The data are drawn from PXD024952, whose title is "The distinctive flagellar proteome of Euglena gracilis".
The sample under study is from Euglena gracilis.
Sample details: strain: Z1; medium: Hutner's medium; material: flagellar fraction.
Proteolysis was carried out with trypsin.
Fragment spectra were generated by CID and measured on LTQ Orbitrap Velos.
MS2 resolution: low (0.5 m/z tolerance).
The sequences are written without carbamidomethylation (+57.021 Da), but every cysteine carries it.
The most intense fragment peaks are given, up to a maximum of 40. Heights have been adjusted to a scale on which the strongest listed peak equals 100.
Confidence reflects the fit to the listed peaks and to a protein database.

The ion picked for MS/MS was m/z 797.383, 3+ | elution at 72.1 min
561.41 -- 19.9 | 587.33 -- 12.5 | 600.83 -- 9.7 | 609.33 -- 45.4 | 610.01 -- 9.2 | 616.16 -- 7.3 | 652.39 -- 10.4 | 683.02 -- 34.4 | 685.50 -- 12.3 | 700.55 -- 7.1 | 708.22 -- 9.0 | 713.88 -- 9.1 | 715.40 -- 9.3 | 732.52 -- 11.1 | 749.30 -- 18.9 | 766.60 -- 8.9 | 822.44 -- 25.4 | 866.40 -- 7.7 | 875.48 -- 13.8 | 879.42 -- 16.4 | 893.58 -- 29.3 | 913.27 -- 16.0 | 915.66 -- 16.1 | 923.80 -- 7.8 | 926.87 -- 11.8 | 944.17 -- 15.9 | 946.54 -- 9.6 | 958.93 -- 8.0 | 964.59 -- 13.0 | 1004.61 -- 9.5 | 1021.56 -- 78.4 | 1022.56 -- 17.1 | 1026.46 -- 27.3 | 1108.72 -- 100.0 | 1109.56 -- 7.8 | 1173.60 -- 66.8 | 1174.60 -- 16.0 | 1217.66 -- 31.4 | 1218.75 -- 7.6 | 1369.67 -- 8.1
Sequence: IDFQEFM[+15.9949]VM[+15.9949]PVGAANFSEGLR, 99%
Monoisotopic mass: 2389.1083 Da; Residues the ladder does not order: I1-Q4, F6-M7, P10-V11, N15-F16, E18-L20
Peak annotations: y5+ at 561.41, y7+ at 822.44, y8+ at 893.58, y9+ at 964.59, y10+ at 1021.56, y12+ at 1217.66, y12++ at 609.33, y13++ at 683.02, y14++ at 732.52, y16++ at 879.42, y17++ at 944.17, b8+ at 1026.46, b9+ at 1173.60, b9++ at 587.33, b11+ at 1369.67, b11++ at 685.50, b12++ at 713.88, b13++ at 749.30, b16++ at 915.66, b17++ at 958.93, b20++ at 1108.72, y8-H2O+ at 875.48, y9-H2O+ at 946.54, y10+ 13C at 1022.56, b9+ 13C at 1174.60, y12+ 13C at 1218.75